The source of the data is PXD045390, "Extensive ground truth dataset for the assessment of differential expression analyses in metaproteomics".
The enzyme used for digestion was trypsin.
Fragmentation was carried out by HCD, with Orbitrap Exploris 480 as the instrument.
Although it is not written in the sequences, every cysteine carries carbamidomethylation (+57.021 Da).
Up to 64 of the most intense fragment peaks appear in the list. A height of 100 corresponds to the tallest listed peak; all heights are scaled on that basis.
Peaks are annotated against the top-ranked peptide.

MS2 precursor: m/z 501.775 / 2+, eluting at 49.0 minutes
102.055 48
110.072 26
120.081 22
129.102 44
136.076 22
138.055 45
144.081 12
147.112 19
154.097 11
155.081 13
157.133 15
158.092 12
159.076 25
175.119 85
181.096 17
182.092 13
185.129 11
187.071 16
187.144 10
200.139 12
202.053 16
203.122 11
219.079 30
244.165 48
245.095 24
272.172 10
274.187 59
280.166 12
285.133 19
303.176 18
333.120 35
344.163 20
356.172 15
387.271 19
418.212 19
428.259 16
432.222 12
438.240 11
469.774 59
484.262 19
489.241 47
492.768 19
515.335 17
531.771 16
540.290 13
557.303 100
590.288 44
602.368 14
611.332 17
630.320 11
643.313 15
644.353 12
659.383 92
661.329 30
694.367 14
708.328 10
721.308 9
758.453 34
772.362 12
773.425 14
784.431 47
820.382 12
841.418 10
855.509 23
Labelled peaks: y1 +R at 175.119; y2 +V at 274.187; y3 +L at 387.271; y5 +GA at 515.335; y6 +S at 602.368; y7 +G at 659.383; y8 +V at 758.453; y9 +P at 855.509; y9²⁺ at 428.259; b2 +M[Oxidation]P at 245.095; b3 +V at 344.163; y1-NH3 at 158.092; b2-CH4SO at 181.096; b3-CH4SO at 280.166; precursor-CH4SO²⁺ at 469.774; precursor-H2O²⁺ at 492.768
Peptide: M[Oxidation]PVGSGALVR, probability 99%
Modifications: oxidation on M1; Chemical formula: C42H75N13O13S; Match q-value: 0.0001; Precursor neutral mass: 1001.535 Da; Stretches of unproven order: G6-A7
Probable second peptide in the scan: FHALAATEATGEGAR (3+), giving b2 at 285.133; y3 at 303.176; b3 at 356.172; y4 at 432.222; y5 at 489.241; b5 at 540.290; y6 at 590.288; b6 at 611.332; y7 at 661.329; b8 at 841.418